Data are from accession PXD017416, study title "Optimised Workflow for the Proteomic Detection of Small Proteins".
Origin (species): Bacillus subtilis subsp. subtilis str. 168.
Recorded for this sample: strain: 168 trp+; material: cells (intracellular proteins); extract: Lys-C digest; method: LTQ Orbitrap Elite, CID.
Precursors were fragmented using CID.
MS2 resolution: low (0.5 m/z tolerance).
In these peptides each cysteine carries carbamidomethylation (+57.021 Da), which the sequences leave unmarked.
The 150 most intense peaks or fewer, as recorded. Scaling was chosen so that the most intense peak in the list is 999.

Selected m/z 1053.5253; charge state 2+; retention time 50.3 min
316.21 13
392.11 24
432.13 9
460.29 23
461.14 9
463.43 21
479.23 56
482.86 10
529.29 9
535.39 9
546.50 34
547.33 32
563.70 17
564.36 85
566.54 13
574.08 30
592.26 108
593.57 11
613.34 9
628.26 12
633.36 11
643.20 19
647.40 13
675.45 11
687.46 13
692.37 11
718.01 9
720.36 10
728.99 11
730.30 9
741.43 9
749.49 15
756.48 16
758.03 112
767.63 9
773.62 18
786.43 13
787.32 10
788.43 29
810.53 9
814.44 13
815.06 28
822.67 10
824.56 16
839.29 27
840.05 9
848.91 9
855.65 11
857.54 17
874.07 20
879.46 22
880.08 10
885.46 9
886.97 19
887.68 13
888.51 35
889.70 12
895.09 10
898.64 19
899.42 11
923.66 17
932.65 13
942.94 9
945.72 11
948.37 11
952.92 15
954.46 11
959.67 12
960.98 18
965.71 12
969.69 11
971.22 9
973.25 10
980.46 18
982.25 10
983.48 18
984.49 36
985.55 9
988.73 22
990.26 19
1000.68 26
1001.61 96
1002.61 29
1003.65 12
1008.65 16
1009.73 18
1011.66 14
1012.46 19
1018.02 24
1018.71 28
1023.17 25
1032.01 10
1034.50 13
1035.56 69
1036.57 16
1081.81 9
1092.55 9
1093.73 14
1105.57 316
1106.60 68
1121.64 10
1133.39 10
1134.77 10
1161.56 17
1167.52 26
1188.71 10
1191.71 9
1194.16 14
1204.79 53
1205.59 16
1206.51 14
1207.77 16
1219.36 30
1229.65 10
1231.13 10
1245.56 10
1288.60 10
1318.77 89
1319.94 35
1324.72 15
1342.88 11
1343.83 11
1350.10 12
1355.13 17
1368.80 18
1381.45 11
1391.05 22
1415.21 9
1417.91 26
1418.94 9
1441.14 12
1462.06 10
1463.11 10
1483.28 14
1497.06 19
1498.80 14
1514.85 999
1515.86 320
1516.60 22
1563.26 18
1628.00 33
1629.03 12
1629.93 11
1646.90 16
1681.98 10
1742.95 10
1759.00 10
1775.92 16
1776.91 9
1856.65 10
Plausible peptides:
- YAEDIPVNVSMNEAIELAK - firm
PTMs: none | Chemical formula: C92H148N22O32S | Theoretical neutral mass: 2105.0351 Da | Error: +0.5 ppm | Bonds covered: 8 of 18 | Precursor neutral mass: 2105.036 Da | Specificity: one end was not made by the enzyme | Residues the ladder does not order: Y1-D4, M11-I15, E16-K19
Annotation: 460.29 y4 | 461.14 y4+i | 479.23 b4 | 564.36 a5 | 592.26 b5 | 758.03 y14^2 | 788.43 b7 | 984.49 b9-17 | 985.55 b9-17+i | 1000.68 y9-18 | 1001.61 b9 | 1002.61 b9+i | 1018.71 y9 | 1105.57 y10 | 1106.60 y10+i | 1204.79 y11 | 1205.59 y11+i | 1318.77 y12 | 1319.94 y12+i | 1417.91 y13 | 1418.94 y13+i | 1514.85 y14 | 1515.86 y14+i | 1516.60 b14-17 | 1628.00 y15 | 1629.03 y15+i